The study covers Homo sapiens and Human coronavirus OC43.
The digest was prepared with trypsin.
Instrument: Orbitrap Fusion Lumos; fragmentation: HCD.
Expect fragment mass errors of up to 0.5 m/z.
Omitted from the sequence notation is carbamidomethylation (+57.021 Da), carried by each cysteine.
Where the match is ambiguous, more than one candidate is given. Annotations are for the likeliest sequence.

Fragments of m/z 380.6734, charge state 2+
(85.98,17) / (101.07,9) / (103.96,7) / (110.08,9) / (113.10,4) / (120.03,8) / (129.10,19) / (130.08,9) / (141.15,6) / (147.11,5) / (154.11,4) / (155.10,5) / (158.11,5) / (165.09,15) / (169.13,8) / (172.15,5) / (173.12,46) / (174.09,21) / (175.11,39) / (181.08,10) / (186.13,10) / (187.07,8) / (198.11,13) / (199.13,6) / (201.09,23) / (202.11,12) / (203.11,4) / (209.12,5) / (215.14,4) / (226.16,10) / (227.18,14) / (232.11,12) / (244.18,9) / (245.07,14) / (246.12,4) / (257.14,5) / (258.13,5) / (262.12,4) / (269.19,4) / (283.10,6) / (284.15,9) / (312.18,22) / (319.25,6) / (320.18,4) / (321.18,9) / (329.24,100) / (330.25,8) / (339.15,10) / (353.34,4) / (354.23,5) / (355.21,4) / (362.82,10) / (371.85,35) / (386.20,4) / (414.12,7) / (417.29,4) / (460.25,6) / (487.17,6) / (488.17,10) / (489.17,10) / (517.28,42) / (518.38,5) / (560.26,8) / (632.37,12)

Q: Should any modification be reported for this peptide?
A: Negative.

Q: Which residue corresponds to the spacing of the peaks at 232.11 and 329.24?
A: The residue mass of proline (P) is 97.05, which matches the gap of 97.13.

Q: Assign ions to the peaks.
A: y1 +R 175.11, y2 +G 232.11, y3 +P 329.24, y4 +M 460.25, y5 +G 517.28, y6 +D 632.37, b2 +QD 244.18, y1-NH3 158.11, y2-NH3 215.14, y3-NH3 312.18, b2-H2O 226.16, b2-NH3 227.18, b3-H2O 283.10, b3-NH3 284.15, b4-H2O 414.12, a1 101.07, p-H2O 2+ 371.85, y5 isotope 518.38

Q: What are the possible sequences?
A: QDGMPGR (confidence 99%)

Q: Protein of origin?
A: Poly [ADP-ribose] polymerase 2 (PARP2, Q9UGN5, Homo sapiens), residues 66 to 72.

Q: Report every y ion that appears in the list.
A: y1, y2, y3, y4, y5 and y6.